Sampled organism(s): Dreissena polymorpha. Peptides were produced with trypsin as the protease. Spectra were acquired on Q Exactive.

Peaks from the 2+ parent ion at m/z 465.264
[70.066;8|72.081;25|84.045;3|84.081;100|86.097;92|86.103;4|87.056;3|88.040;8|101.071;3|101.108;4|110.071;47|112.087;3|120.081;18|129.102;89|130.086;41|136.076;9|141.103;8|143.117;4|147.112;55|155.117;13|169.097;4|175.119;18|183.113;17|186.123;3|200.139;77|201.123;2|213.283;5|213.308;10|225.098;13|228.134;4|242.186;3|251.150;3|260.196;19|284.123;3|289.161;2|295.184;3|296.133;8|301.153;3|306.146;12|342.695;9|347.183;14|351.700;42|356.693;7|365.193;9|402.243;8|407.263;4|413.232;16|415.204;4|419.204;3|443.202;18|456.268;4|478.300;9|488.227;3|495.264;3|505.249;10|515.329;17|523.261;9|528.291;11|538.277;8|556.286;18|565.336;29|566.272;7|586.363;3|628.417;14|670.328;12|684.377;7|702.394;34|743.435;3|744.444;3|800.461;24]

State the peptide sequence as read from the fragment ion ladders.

The precursor is at m/z 465.264, its charge is 2+, and its neutral mass is 928.513 Da.

We read the y series from the C-terminus, starting from water plus a proton (19.018):
y1 147.112: +128.094 = K
y2 260.196: +113.084 = L/I
y3 407.263: +147.067 = F
y4 478.300: +71.037 = A
y5 565.336: +87.036 = S
y6 702.394: +137.058 = H
Delta (MH+ - last y): 227.13 = perhaps A + R, or L/I + N, or Q + V (order unknown)

b ladder (N-terminus first), start = proton (1.007):
b2 228.134: +227.127 = perhaps A + R, or L/I + N, or Q + V (order unknown)
b3 365.193: +137.059 = H
b5 523.261: +158.068 = perhaps A + S, or G + T (order unknown)
b6 670.328: +147.067 = F
Spacing between the final b ion and MH+ minus water: 241.18 = perhaps K + L/I (order unknown)

What the steps support is [gap 227.127]HSAFLK; they leave the rest open. Mass does not tell L from I, so L stands for either.

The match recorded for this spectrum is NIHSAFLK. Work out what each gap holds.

227.127 = NI (calculated 227.127)
Whole peptide: calculated 928.513 Da, measured 928.513.

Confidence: 0.99
Fragment annotation: 147.112 y1; 260.196 y2; 407.263 y3; 478.300 y4; 565.336 y5; 702.394 y6; 351.700 y6++; 228.134 b2; 365.193 b3; 523.261 b5; 670.328 b6; 129.102 y1-H2O; 130.086 y1-NH3; 242.186 y2-H2O; 684.377 y6-H2O; 342.695 y6-H2O++; 347.183 b3-H2O; 505.249 b5-H2O; 87.056 a1; 200.139 a2; 495.264 a5; 225.098 HS internal; 251.150 IH internal; 296.133 HSA internal; 306.146 SAF internal; 443.202 HSAF internal; 84.081 immonium K-NH3; 86.097 immonium L/I; 101.108 immonium K; 110.071 immonium H; 120.081 immonium F